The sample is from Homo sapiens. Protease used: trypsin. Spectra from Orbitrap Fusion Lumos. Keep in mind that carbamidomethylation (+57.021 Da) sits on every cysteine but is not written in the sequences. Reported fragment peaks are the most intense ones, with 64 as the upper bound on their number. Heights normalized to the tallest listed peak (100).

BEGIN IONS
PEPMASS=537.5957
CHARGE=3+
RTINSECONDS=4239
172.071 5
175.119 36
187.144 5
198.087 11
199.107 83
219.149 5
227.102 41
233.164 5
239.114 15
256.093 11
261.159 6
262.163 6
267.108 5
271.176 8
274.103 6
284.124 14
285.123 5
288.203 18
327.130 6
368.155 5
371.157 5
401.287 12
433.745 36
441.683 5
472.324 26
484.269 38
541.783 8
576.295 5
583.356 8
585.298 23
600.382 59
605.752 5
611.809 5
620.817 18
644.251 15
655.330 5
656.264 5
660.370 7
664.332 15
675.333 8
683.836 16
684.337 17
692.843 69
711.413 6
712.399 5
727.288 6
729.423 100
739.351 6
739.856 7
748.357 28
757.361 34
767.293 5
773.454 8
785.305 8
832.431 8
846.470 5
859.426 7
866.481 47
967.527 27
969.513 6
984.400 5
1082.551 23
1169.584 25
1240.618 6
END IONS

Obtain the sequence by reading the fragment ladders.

The precursor's neutral mass is 1609.765 Da, given m/z 537.5957 and charge 3+.

y ladder, read from the C-terminal end, beginning with water plus a proton (19.018):
y1 175.119: +156.101 = R
y2 288.203: +113.084 = L/I
y3 401.287: +113.084 = L/I
y4 472.324: +71.037 = A
y5 600.382: +128.058 = Q
y6 729.423: +129.041 = E
y7 866.481: +137.058 = H
y8 967.527: +101.046 = T
y9 1082.551: +115.024 = D
y10 1169.584: +87.033 = S
y11 1240.618: +71.034 = A
Interval from the last y ion to the full peptide (MH+): 370.15 = a stretch of undetermined residues

Starting from a proton (1.007), the b series reads from the N-terminus:
b2 227.102: +226.095 = possibly E + P (order not shown)
b3 284.124: +57.022 = G
b4 371.157: +87.033 = S
b 644.251: +273.094 = possibly S + W (order not shown)

These steps get as far as (226.095 Da)GSASDTHEQALLR, leaving the gaps open. L stands for leucine or isoleucine, which have the same mass.

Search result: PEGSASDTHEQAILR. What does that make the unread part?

226.095: PE, 226.095 by calculation
The peptide's calculated mass is 1609.770 Da.

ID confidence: very strong, 99%
Peak annotations:
175.119	y1
199.107	a2
227.102	b2
239.114	internal TH
256.093	internal EGS-H2O
267.108	internal HE
271.176	y2-NH3
274.103	internal EGS
284.124	b3
288.203	y2
368.155	internal THE
371.157	b4
401.287	y3
433.745	y7²⁺
441.683	b9²⁺
472.324	y4
484.269	y8²⁺
541.783	y9²⁺
576.295	y10-H2O²⁺
583.356	y5-NH3
585.298	y10²⁺
600.382	y5
605.752	b12²⁺
611.809	y11-H2O²⁺
620.817	y11²⁺
644.251	b7
655.330	y12-H2O²⁺
664.332	y12²⁺
683.836	y13-H2O²⁺
684.337	y13-H2O²⁺ isotope
692.843	y13²⁺
711.413	y6-H2O
712.399	y6-NH3
727.288	b8-H2O
729.423	y6
748.357	y14-H2O²⁺
757.361	y14²⁺
866.481	y7
967.527	y8
1082.551	y9
1169.584	y10
1240.618	y11